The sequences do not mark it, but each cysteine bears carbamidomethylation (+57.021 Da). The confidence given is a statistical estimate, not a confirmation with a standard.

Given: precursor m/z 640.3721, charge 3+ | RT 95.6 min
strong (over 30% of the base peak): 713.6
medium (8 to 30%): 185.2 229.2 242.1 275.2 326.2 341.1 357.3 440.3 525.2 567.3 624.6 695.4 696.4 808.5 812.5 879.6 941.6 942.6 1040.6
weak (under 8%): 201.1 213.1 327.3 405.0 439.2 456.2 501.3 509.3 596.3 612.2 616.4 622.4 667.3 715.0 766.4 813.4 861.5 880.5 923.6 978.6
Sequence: ALGLGPWLAVEVPDLIQK 99%
Modified residues: none
Monoisotopic mass: 1918.0928 Da
Intensity explained: 71%
Backbone bonds with an ion: 13 of 17
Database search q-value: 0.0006
From protein: Ubiquitin-fold modifier-conjugating enzyme 1 (Ufc1, Q9CR09)
Neutral mass: 1918.094 Da
Termini: one end was not made by the enzyme
Order not fixed by the main ion series: A1-L2, L4-P6, Q17-K18
What each peak is: 185.2 is b2; 242.1 is b3; 275.2 is y2; 357.3 is y6++; 440.3 is b9++; 501.3 is y4; 509.3 is b6; 616.4 is y5; 695.4 is b7; 713.6 is y6; 766.4 is b15++; 808.5 is b8; 812.5 is y7; 813.4 is y7 isotope; 861.5 is b9-H2O; 879.6 is b9; 880.5 is b9 isotope; 923.6 is y8-H2O; 941.6 is y8; 942.6 is y8 isotope; 978.6 is b10; 1040.6 is y9

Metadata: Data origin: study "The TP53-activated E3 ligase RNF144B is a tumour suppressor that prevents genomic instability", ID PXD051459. The sample material stems from Mus musculus. Conditions of this sample: material: oncogene-expressing (E1A, HRas G12V) mouse embryonic fibroblasts; genotype: control shRNA (Renilla); medium: DMEM with 10% FBS. Digestion was done with trypsin. Acquisition: HCD on Orbitrap Eclipse. The fragment scans are low resolution (about ±0.5 m/z).